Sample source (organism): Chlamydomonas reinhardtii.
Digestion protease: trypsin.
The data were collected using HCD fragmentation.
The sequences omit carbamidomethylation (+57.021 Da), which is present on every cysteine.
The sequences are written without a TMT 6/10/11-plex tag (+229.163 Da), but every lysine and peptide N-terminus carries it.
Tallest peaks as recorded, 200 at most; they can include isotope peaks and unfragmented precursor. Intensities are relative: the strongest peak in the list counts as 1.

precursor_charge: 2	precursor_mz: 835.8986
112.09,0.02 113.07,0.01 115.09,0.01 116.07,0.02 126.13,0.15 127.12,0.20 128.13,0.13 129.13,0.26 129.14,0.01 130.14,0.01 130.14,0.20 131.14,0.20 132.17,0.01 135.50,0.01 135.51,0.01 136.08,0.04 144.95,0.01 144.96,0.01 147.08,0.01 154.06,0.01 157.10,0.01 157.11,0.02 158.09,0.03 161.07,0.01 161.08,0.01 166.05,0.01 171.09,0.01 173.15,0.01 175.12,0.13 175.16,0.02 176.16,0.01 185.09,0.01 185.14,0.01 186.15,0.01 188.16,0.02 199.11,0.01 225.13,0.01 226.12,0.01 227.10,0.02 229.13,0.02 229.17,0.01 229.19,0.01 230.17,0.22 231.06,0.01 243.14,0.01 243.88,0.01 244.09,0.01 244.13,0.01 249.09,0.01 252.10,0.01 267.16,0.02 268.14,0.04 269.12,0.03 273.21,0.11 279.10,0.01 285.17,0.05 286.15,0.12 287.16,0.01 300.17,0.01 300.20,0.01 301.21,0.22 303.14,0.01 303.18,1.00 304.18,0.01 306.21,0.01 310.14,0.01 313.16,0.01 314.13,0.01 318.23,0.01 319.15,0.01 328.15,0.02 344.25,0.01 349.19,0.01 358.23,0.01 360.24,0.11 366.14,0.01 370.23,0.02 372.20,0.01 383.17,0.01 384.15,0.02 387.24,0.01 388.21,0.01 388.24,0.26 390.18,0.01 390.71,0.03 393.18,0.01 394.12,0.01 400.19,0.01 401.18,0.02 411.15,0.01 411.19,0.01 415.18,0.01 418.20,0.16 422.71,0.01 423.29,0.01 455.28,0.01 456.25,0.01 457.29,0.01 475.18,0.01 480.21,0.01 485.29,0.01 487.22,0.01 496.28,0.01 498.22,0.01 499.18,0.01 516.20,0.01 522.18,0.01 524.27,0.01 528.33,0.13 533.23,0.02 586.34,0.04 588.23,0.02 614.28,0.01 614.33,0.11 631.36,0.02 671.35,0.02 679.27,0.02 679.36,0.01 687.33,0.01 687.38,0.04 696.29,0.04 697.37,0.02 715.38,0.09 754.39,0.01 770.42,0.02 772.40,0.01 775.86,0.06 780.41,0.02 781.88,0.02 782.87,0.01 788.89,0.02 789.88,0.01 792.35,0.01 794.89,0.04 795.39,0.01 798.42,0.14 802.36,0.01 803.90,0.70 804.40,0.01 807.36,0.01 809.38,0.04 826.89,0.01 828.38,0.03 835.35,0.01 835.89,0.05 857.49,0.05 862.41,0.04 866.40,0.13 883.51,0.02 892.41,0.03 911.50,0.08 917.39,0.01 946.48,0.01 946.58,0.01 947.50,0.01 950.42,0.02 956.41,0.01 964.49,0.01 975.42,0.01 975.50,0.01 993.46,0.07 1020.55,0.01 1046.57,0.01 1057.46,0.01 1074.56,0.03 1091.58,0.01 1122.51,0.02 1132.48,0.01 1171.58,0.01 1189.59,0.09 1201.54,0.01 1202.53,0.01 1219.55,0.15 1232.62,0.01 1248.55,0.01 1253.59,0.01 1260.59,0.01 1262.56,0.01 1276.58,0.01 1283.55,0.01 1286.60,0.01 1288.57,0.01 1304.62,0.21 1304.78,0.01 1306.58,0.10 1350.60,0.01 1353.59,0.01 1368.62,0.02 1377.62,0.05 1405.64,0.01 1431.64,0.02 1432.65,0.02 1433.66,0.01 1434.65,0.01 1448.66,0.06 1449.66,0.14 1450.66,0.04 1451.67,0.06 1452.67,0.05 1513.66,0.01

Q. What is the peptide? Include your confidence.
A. ASPETM[Oxidation]IYDDQR (0.99)

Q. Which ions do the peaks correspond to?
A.
- 112.09: immonium R-NH3
- 126.13: reporter ion
- 127.12: reporter ion
- 128.13: reporter ion
- 129.13: reporter ion
- 129.14: reporter ion
- 130.14: reporter ion
- 130.14: reporter ion
- 131.14: reporter ion
- 136.08: immonium Y
- 157.10: internal-SP-CO
- 157.11: y1-H2O
- 158.09: y1-NH3
- 175.12: y1
- 185.09: internal-SP
- 199.11: internal-PE-CO
- 227.10: internal-PE
- 230.17: whole tag
- 231.06: internal-DD
- 244.09: internal-DQ
- 249.09: internal-TM[Oxidation]
- 273.21: a1
- 279.10: internal-YD
- 285.17: y2-H2O
- 286.15: y2-NH3
- 301.21: b1
- 303.18: y2
- 304.18: y2 13C
- 310.14: internal-PET-H2O
- 314.13: internal-SPE
- 328.15: internal-PET
- 360.24: a2
- 370.23: b2-H2O
- 388.24: b2
- 394.12: internal-YDD
- 400.19: y3-H2O
- 401.18: y3-NH3
- 415.18: internal-SPET
- 418.20: y3
- 457.29: a3
- 475.18: internal-PETM[Oxidation]
- 485.29: b3
- 516.20: y4-NH3
- 522.18: internal-YDDQ
- 533.23: y4
- 586.34: a4
- 614.33: b4
- 679.27: y5-NH3
- 687.38: a5
- 696.29: y5
- 697.37: b5-H2O
- 715.38: b5
- 792.35: y6-NH3
- 798.42: b6-CH4SO
- 803.90: precursor-CH4SO++
- 804.40: precursor-CH4SO++ 13C
- 809.38: y6
- 826.89: precursor-H2O++
- 835.89: precursor++
- 862.41: b6
- 892.41: y7-CH4SO
- 911.50: b7-CH4SO
- 947.50: a7
- 956.41: y7
- 975.50: b7
- 993.46: y8-CH4SO
- 1057.46: y8
- 1074.56: b8-CH4SO
- 1122.51: y9-CH4SO
- 1189.59: b9-CH4SO
- 1219.55: y10-CH4SO
- 1253.59: b9
- 1283.55: y10
- 1304.62: b10-CH4SO
- 1306.58: y11-CH4SO
- 1350.60: b10-H2O
- 1368.62: b10

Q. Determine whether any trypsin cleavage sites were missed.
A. No, none.

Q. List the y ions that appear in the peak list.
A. y1, y2, y3, y4, y5, y6, y7, y8 and y10.

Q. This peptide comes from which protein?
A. Pyruvate kinase (CHLRE_05g234700v5, A0A2K3DST4), residues 1204 to 1215.

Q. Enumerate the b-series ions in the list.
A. b1, b2, b3, b4, b5, b6, b7, b9 and b10.